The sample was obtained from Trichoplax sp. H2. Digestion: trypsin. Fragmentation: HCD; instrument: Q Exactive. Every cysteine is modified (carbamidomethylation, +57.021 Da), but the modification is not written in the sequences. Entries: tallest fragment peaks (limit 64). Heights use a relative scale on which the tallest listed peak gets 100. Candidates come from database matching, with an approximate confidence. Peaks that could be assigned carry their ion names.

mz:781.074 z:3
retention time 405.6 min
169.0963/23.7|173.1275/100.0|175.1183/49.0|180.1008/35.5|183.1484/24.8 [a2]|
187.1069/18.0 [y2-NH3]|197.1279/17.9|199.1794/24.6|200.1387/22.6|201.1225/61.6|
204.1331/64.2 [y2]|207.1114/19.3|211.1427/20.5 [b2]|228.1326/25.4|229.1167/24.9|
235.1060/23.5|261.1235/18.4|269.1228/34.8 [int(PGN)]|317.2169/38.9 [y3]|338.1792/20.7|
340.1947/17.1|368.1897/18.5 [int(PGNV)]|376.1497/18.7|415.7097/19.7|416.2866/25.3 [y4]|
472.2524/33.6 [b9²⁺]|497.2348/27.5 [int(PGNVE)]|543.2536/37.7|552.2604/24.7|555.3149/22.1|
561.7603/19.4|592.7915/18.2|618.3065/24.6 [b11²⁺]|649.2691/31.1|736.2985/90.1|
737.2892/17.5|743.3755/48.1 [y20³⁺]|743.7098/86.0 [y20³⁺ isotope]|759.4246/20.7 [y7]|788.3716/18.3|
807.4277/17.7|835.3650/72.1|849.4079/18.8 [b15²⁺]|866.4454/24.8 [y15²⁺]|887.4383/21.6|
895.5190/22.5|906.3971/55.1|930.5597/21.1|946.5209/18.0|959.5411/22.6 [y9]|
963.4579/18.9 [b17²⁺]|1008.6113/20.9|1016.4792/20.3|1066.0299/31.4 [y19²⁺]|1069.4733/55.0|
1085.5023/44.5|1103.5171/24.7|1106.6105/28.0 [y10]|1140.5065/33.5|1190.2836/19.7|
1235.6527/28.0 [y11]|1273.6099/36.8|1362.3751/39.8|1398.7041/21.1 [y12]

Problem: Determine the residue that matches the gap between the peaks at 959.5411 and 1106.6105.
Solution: The observed gap, 147.0694, agrees with the residue mass of phenylalanine (F), 147.0684.

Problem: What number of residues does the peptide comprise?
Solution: Number of residues: 21.

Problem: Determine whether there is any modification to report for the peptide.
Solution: No reportable modification.

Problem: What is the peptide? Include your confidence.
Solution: LPGNVEPVHYEFSLDIDVLGK
Reliability: 99%
Apparently also in the isolation window: MAITHYAVESVAYAVSNNMDR [z=3] - y1 175.12, y5 649.27, y6 736.30, b7 788.37, y7 835.37, b8 887.44, b9 1016.48, y9 1069.47, b10 1103.52, y10 1140.51